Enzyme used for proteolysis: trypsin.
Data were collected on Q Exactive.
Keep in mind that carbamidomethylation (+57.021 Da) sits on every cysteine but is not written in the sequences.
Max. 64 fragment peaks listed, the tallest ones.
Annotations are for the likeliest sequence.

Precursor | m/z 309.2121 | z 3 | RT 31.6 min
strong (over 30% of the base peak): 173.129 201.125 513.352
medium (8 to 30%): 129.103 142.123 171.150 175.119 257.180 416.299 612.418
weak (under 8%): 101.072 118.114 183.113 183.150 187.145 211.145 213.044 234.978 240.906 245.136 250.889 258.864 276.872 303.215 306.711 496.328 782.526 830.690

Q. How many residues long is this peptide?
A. Its length is 8 residues.

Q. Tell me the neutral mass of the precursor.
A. 924.614 Da. Working: subtract the proton mass 1.00728 from the m/z, then multiply by 3.

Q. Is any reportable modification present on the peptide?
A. The answer is no.

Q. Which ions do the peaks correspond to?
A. 173.129 is int. TV-CO, 175.119 is y1, 183.113 is int. TV-H2O, 183.150 is int. PI-CO, 187.145 is a2, 201.125 is int. TV, 211.145 is int. PI, 257.180 is y4++, 303.215 is y2, 306.711 is y5++, 416.299 is y3, 496.328 is y4-NH3, 513.352 is y4, 612.418 is y5

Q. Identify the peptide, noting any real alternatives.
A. LTVVPIKR (confidence 0.99)